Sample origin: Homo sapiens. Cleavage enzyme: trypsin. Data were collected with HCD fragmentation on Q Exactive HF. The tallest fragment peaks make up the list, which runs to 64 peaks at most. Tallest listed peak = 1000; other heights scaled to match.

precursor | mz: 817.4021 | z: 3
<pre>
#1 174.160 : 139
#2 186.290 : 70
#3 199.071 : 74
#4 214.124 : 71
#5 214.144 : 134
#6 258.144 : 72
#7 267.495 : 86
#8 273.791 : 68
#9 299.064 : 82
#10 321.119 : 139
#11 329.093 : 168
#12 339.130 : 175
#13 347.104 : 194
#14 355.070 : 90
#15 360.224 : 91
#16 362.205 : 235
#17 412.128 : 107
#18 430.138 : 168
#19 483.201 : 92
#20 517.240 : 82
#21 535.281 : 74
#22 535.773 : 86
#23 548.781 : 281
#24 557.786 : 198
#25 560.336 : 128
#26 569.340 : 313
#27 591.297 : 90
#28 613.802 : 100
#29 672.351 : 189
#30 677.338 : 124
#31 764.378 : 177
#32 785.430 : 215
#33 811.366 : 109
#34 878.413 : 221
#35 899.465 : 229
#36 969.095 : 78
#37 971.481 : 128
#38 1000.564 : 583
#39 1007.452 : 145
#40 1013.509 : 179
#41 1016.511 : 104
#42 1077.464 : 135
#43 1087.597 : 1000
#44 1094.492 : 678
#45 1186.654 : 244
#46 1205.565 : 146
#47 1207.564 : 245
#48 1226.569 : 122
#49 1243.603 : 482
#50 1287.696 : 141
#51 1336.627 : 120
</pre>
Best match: RAELVCLNNTEISENSSDLSQK 0.99
Elemental formula: C99H168N30O40S
Mass error: +3.7 ppm
Bond coverage: 13 of 21
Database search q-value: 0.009
From protein: Ankycorbin (RAI14, Q9P0K7)
Organism: Homo sapiens
Ions assigned: [(258.144, "y2-NH3"), (362.205, "y3"), (548.781, "b10-H2O^2"), (557.786, "b10^2"), (569.340, "b5"), (613.802, "b11-NH3^2"), (672.351, "b6"), (677.338, "y6"), (764.378, "y7"), (785.430, "b7"), (878.413, "y8"), (899.465, "b8"), (1007.452, "y9"), (1013.509, "b9"), (1077.464, "y10-NH3"), (1094.492, "y10"), (1207.564, "y11"), (1226.569, "b11-NH3"), (1243.603, "b11"), (1336.627, "y12")]